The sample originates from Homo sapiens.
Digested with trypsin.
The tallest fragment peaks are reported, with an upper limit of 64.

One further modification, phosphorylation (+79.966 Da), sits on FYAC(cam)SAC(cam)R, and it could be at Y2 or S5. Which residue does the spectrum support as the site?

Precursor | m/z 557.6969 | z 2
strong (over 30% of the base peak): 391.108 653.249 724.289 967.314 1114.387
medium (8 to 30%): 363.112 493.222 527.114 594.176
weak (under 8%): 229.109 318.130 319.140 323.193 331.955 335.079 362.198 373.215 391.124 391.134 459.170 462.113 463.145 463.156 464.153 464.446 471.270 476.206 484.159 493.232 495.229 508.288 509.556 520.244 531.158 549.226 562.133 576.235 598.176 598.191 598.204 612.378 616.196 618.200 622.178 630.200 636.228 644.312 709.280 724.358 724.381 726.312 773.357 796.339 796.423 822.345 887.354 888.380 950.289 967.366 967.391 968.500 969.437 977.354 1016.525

The modification is assigned to Y2: FY(ph)AC(cam)SAC(cam)R. Supporting ion data: b(2)+ at 391.108, y(5)+ at 653.249 and y(6)+ at 724.289. Fit: Y2, not S5.

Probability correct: 99%
Peaks accounted for:
363.11 → a(2)+
391.11 → b(2)+
484.16 → y(7)++
493.22 → y(4)+
594.18 → a(4)+
622.18 → b(4)+
636.23 → y(5)-NH3+
653.25 → y(5)+
724.29 → y(6)+
950.29 → y(7)-NH3+
967.31 → y(7)+
1114.39 → p+